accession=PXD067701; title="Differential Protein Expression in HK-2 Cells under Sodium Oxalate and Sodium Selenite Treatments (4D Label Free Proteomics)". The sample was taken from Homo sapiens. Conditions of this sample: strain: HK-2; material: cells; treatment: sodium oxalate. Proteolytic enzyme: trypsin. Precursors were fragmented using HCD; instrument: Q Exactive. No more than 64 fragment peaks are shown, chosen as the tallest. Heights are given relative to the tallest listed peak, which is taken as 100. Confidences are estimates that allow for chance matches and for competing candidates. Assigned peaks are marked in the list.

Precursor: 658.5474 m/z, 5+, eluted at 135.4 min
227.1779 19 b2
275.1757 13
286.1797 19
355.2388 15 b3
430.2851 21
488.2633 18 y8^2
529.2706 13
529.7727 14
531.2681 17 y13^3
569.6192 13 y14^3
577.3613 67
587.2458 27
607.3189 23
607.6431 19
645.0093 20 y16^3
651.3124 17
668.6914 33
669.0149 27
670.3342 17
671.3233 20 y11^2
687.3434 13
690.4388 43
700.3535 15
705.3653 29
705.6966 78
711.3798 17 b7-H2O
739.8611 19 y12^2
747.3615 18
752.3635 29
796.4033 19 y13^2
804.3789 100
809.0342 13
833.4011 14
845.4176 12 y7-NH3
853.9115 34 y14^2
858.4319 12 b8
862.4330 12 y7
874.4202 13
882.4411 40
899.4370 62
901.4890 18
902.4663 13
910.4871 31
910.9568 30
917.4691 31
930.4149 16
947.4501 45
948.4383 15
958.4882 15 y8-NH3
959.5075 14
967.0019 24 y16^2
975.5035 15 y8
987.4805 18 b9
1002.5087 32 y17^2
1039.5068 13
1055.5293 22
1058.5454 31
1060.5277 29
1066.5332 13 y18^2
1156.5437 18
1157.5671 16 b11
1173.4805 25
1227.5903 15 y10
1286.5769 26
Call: LIQMGSVEEAVQALIDLHNHDLGENHHLR [0.99]
Calculated mass: 3287.6469 Da; Precursor mass error: +16.3 ppm; Matched intensity: 26%; Bond coverage: 14 of 28; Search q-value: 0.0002; Source protein: Polypyrimidine tract-binding protein 1 (PTBP1, P26599); Location: 521-549; Neutral mass: 3287.701 Da; Residues whose order the peaks leave open: M4-E8, A10-V11, H20-D21, G23-R29